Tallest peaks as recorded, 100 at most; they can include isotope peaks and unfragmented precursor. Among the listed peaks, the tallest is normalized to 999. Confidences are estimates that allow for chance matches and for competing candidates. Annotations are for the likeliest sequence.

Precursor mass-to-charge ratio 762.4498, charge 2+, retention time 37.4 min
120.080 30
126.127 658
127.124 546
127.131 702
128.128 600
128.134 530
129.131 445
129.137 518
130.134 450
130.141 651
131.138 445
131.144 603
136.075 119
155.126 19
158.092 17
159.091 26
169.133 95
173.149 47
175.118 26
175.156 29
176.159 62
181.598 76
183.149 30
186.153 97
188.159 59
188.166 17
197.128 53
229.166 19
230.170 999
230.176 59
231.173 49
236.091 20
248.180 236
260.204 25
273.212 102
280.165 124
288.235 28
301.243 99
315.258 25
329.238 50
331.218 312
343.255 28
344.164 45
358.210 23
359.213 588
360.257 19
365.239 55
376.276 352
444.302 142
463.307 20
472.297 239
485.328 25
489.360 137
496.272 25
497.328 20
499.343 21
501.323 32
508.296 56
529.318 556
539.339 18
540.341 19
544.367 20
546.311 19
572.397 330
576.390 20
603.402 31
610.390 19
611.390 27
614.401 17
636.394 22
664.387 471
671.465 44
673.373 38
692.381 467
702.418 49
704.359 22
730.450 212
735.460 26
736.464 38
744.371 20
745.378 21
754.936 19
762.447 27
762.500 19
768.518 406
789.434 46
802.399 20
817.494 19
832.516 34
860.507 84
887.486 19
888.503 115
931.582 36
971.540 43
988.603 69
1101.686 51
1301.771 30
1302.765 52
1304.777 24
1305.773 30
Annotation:
230.170 cleaved tag
127.131 tag reporter
126.127 tag reporter
130.141 tag reporter
131.144 tag reporter
128.128 tag reporter
359.213 b1
529.318 b3
127.124 tag reporter
128.134 tag reporter
129.137 tag reporter
664.387 a4
692.381 b4
130.134 tag reporter
129.131 tag reporter
131.138 tag reporter
768.518 y5-CH4SO
376.276 y1
572.397 y3-CH4SO
331.218 a1
472.297 b2
730.450 precursor-CH4SO++
444.302 a2
489.360 y2
136.075 imm(Y)
888.503 b6
860.507 a6
988.603 y7-CH4SO
1101.686 y8-CH4SO
231.173 cleaved tag 13C
789.434 b5
344.164 internal-PVM(+15.99)
671.465 y4-CH4SO
971.540 b7-CH4SO
931.582 y6-CH4SO
832.516 y5
501.323 a3
762.447 precursor++
735.460 y4
636.394 y3
Peptide call: (+229.16)-EIGYPVM(+15.99)IK(+229.16) (99%)
Modifications: a TMT 6/10/11-plex tag on the N-terminus, oxidation on M7 and a TMT 6/10/11-plex tag on K9
Elemental formula: C65[13C]8H120N12[15N]2O18S
Precursor error: +1.0 ppm
Bond coverage: 8 of 8
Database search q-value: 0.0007
Source protein: Propionyl-CoA carboxylase alpha chain, mitochondrial (Pcca, P14882)
Residues: 220-228
Taxon: Rattus norvegicus
Precursor neutral mass: 1522.885 Da
Order not fixed by the main ion series: none

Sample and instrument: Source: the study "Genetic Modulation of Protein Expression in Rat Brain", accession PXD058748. The sample comes from Rattus norvegicus. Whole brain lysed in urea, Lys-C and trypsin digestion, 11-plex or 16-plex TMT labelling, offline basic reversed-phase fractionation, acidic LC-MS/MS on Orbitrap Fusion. Sample conditions: material: whole brain. Proteins were cut into peptides with trypsin. How were the spectra acquired? On Orbitrap Fusion, using HCD.